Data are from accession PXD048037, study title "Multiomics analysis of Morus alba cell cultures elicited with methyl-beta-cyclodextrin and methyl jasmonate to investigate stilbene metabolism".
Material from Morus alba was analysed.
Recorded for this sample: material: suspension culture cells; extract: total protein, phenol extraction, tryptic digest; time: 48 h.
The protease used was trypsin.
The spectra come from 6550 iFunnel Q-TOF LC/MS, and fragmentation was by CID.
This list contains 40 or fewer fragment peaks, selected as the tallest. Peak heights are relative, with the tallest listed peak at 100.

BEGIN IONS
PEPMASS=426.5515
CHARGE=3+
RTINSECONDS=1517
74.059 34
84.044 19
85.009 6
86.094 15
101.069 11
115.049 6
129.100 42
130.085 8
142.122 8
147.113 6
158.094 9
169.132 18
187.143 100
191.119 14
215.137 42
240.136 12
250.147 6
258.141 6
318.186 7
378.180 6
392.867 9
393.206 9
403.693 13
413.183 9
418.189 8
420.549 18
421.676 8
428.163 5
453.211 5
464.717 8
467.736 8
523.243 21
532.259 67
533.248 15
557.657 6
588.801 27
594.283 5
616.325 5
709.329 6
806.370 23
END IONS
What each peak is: 147.11 y1+ +K | 74.06 y1++ | 594.28 y6+ | 709.33 y7+ +D | 806.37 y8+ +P | 403.69 y8++ | 467.74 y9++ +K | 532.26 y10++ +E | 588.80 y11++ +L | 392.87 y11+++ | 215.14 b2+ +TL | 130.09 y1-NH3+ | 523.24 y10-H2O++ | 187.14 a2+ | 420.55 parent-H2O+++ | 84.04 Imm-E-H2O | 86.09 Imm-L/I
Best hit: TLEKPDGGEFGK
Probability: 0.99
Modifications: none | Calculated mass: 1276.6299 Da | Precursor mass error: +2.1 ppm | Share of listed intensity explained: 65% | Cleavages seen: 7 of 11 | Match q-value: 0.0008 | Measured neutral mass: 1276.633 Da | Stretches of unproven order: G7-G11